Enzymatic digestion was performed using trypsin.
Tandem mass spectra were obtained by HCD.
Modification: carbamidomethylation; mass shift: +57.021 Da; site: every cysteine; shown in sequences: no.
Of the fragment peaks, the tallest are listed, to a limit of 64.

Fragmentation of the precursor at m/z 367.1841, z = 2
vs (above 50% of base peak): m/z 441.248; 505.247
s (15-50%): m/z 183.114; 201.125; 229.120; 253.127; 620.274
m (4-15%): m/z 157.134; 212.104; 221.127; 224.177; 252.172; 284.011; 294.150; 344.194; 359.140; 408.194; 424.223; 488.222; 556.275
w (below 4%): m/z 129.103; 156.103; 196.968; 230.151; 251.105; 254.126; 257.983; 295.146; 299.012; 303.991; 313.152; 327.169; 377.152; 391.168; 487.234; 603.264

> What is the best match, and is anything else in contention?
{"IDPNM[+15.9949]K": 0.98}

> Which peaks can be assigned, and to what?
y4 at 505.247, y4-CH4SO at 441.248, a2 at 201.125, b2 at 229.120, y4++ at 253.127, y5 at 620.274, y2 at 294.150, y3 at 408.194, internal-PNM[+15.9949] at 359.140, y5-CH4SO at 556.275, internal-PN at 212.104, y4-NH3 at 488.222, y4-CH4SO++ at 221.127, y3-CH4SO at 344.194, y2-CH4SO at 230.151, y3-NH3 at 391.168, y4-H2O at 487.234, y1-H2O at 129.103

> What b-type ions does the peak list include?
b2.

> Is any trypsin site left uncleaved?
None.

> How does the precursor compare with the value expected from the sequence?
Compared with the calculated m/z (367.1811), the error amounts to +8.2 ppm.